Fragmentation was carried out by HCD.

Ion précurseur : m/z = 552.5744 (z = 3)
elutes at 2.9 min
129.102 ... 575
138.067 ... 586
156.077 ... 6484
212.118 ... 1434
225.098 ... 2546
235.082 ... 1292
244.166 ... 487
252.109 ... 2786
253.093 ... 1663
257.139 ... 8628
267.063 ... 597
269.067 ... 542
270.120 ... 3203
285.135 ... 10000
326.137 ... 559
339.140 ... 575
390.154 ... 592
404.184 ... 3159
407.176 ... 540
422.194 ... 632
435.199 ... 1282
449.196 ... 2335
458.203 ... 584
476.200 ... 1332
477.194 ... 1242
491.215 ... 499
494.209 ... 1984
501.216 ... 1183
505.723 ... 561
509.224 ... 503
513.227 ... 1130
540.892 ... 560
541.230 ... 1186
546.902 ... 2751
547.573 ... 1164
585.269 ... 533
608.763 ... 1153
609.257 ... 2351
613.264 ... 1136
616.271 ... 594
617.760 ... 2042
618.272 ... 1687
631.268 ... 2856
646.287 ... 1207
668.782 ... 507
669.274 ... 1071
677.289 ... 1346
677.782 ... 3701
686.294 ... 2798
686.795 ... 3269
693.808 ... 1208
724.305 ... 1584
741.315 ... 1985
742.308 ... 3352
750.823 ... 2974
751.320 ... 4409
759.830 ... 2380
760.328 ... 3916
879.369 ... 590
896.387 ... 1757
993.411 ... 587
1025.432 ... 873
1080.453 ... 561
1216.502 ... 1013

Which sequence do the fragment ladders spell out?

In neutral form, the 3+ precursor at m/z 552.5744 has a mass of 1654.701 Da.

Starting from water plus a proton (19.018), the y series reads from the C-terminus:
y1 156.077: +137.059 = H
y2 270.120: +114.043 = N
y3 407.176: +137.056 = H
y4 494.209: +87.033 = S
y5 631.268: +137.059 = H
y7 896.387: +265.119 = a gap that fits H + Q (order open)
Spacing between the final y ion and MH+: 759.32 = a stretch that the mass alone does not identify

b ions read from the N-terminal end; the starting point is a proton (1.007):
b2 285.135: +284.128 = a gap that fits F + H (order open)
b3 422.194: +137.059 = H
b4 509.224: +87.030 = S
b5 646.287: +137.063 = H
b6 760.328: +114.041 = N
b8 1025.432: +265.104 = a gap that fits H + Q (order open)

Partial sequence: [gap 284.128]HSHN[gap 265.104]HSHNH.

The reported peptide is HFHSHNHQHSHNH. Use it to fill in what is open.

284.128 = HF (calculated 284.127)
265.104 = HQ (calculated 265.117)
Peptide mass: 1654.700 Da (calculated).

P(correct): 0.99
Explained peaks: y_1-H2O (138.07) | y_1 (156.08) | HS internal (225.10) | y_2-H2O (252.11) | y_2-NH3 (253.09) | a_2 (257.14) | y_2 (270.12) | b_2 (285.14) | SHN internal (339.14) | y_3-NH3 (390.15) | b_3-H2O (404.18) | y_3 (407.18) | b_3 (422.19) | b_7^2+ (449.20) | y_4-H2O (476.20) | b_4-H2O (491.22) | y_4 (494.21) | y_8^2+ (505.72) | b_4 (509.22) | b_8^2+ (513.23) | prec-NH3^3+ (546.90) | y_10-H2O^2+ (608.76) | y_10-NH3^2+ (609.26) | y_5-H2O (613.26) | b_10-H2O^2+ (616.27) | y_10^2+ (617.76) | y_5 (631.27) | b_5 (646.29) | y_11-H2O^2+ (677.29) | y_11-NH3^2+ (677.78) | y_11^2+ (686.29) | y_11^2+ isotope (686.80) | b_11^2+ (693.81) | y_6-H2O (741.32) | b_6-H2O (742.31) | b_12^2+ (750.82) | y_12-NH3^2+ (751.32) | y_12^2+ (759.83) | b_6 (760.33) | b_7-H2O (879.37) | y_7 (896.39) | y_8-NH3 (993.41) | b_8 (1025.43) | y_10-H2O (1216.50)